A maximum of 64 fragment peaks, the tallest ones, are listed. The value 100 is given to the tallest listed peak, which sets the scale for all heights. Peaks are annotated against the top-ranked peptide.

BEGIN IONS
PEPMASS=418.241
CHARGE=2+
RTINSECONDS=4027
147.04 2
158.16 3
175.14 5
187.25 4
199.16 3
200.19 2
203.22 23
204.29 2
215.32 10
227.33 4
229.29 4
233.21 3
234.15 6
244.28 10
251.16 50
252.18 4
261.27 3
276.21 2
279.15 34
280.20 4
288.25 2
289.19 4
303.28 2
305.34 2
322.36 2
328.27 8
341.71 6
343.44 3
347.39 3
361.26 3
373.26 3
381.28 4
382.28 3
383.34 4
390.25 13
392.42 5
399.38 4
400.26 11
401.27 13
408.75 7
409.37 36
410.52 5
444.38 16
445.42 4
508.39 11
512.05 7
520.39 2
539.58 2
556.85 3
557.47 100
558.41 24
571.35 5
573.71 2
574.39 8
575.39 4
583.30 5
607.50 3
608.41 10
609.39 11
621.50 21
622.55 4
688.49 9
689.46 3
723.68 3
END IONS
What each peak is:
244.28  y2
251.16  a2
261.27  b2-H2O
279.15  b2
343.44  y3
392.42  b3
409.37  prec-H2O++
444.38  y4
445.42  y4 M+1
557.47  y5
558.41  y5 M+1
574.39  b5-H2O
575.39  b5-H2O M+1
688.49  y6
689.46  b6
Assignment: FMITVPK (0.98)
Modified residues: none
Chemical formula: C40H66N8O9S
Matched intensity: 53%
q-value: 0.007
Protein: Type III secretion apparatus lipoprotein, YscJ/HrcJ family (MXAN_2439, Q1D9L4)
Observed mass: 834.467 Da
Residues the ladder does not order: none

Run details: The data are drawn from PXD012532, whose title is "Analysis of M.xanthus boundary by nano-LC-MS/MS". The specimen is from Myxococcus xanthus DK 1622. Experimental condition: strain: DK1622; material: colony cells from interaction zone; medium: CTT agar (1.5%); pairing: wild type with wild type (non-boundary); genotype: wild type. The digesting enzyme was trypsin. The measurements used LTQ Orbitrap Velos as the mass spectrometer and CID for fragmentation. Fragment masses are of low resolution, good to about 0.5 m/z.